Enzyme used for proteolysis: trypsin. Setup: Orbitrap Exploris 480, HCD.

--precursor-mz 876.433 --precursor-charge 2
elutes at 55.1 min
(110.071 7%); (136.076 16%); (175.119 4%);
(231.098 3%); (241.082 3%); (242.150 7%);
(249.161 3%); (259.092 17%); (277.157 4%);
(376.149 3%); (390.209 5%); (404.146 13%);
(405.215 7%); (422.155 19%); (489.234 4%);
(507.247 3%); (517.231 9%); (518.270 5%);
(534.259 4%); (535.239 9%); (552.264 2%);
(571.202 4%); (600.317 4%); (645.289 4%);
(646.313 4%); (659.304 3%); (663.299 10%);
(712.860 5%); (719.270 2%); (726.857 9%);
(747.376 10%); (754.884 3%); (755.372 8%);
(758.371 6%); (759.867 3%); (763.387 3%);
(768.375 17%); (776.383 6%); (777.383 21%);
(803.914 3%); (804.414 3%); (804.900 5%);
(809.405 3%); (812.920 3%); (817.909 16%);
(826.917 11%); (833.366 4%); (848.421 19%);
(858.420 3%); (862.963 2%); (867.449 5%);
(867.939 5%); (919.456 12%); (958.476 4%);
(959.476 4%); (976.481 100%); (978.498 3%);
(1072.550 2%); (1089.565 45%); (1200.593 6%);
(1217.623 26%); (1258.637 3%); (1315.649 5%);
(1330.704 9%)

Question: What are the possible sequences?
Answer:
1) EEYLQIGATTQQSQR: 99%

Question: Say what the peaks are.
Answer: 136.076 (imm. Y), 175.119 (y1), 231.098 (a2), 241.082 (b2-H2O), 242.150 (int LQ), 249.161 (int YL-CO), 259.092 (b2), 277.157 (int YL), 390.209 (y3), 404.146 (b3-H2O), 405.215 (int YLQ), 422.155 (b3), 507.247 (a4), 517.231 (b4-H2O), 518.270 (y4), 534.259 (int EYLQ), 535.239 (b4), 645.289 (b5-H2O), 663.299 (b5), 747.376 (y6), 758.371 (b6-H2O), 776.383 (b6), 848.421 (y7), 919.456 (y8), 958.476 (y9-H2O), 959.476 (y9-H2O 13C), 976.481 (y9), 1089.565 (y10), 1200.593 (y11-NH3), 1217.623 (y11), 1330.704 (y12)

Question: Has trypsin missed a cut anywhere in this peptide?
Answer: There are none.

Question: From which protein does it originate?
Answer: Liver carboxylesterase B-1 (Q63010), residues 522 to 536 (not unique: other genes encoding it, 1).

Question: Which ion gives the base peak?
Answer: It is y9 at m/z 976.481: the last 9 residues (GATTQQSQR), charge 1+.